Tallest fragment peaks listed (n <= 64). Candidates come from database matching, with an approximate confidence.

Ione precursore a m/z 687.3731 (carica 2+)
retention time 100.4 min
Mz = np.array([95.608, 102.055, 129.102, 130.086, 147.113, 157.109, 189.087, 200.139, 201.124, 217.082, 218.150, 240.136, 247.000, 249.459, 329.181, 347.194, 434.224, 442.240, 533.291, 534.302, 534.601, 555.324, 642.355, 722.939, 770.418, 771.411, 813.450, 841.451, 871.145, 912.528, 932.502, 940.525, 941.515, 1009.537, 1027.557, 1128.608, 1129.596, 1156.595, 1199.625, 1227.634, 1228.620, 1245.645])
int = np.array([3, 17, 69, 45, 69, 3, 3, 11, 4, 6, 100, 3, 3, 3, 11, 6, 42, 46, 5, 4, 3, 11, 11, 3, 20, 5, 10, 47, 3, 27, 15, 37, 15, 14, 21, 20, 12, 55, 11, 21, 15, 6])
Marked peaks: y1 = 147.113 | y2 = 218.150 | y3 = 347.194 | y4 = 434.224 | y5 = 533.291 | y9 = 932.502 | b4 = 442.240 | b5 = 555.324 | b6 = 642.355 | b7 = 770.418 | b8 = 841.451 | b9 = 940.525 | b10 = 1027.557 | b11 = 1156.595 | b12 = 1227.634 | y1-H2O = 129.102 | y1-NH3 = 130.086 | y2-H2O = 200.139 | y2-NH3 = 201.124 | y3-H2O = 329.181 | y12-H2O = 1199.625 | b10-H2O = 1009.537 | a9 = 912.528 | internal-SE-CO = 189.087 | internal-SE = 217.082 | imm(E) = 102.055
Proposed sequence: RIGDLSQAVSEAK
How sure: 99%
Mass error: +0.4 ppm
Share of listed intensity explained: 87%
Backbone bonds with an ion: 9 of 12
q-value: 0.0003
From protein: Cytotoxin associated protein A (cagA, C8YSC1)
Location: 1018-1030
Precursor neutral mass: 1372.732 Da
Residues the ladder does not order: R1-D4

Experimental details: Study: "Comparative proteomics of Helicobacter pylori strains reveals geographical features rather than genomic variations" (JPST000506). Recorded for this sample: organism: Helicobacter pylori. Proteins were proteolysed with trypsin.